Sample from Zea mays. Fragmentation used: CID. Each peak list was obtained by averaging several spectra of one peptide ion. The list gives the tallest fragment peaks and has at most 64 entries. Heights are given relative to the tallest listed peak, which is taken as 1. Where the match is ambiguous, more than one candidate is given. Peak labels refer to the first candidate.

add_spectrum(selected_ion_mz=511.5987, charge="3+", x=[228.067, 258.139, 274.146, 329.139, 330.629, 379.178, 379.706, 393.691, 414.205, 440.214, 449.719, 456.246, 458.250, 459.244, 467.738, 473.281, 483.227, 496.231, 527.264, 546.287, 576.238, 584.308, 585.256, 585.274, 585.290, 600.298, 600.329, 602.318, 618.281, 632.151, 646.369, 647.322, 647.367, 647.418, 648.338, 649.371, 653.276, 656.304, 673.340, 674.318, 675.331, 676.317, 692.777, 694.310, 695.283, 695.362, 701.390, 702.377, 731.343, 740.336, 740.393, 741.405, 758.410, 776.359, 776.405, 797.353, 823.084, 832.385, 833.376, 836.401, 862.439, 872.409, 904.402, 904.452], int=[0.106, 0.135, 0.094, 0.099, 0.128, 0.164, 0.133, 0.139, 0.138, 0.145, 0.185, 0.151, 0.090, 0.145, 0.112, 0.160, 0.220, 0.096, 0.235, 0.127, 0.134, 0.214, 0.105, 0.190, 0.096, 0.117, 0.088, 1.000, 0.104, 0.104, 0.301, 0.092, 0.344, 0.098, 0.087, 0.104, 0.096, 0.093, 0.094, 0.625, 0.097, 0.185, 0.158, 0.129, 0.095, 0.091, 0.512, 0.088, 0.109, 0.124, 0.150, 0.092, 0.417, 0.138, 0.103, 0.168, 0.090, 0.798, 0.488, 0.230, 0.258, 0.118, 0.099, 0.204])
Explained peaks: 602.318: y5, 832.385: b7, 674.318: b5, 701.390: y6, 833.376: b7 13C, 758.410: y7, 527.264: b4-18, 584.308: y5-18, 379.178: b6-18(2+), 473.281: y4, 456.246: y4-17, 740.393: y7-18, 258.139: internal TGV, 379.706: y7(2+), 675.331: b5 13C, 585.290: y5-17, 656.304: b5-18, 741.405: y7-18 13C, 458.250: b3
Sequences that fit:
1) RW[Oxidation]VSETGVENIAR, confident, 99%
Mods: oxidation on W2
Molecular formula: C65H105N21O22
Theoretical neutral mass: 1531.7743 Da
Explained intensity: 48%
Cleavages seen: 6 of 12
From protein: Ribulose bisphosphate carboxylase/oxygenase activase, chloroplastic (RCA1, Q9ZT00)
Position in protein: 355-367
Species: Zea mays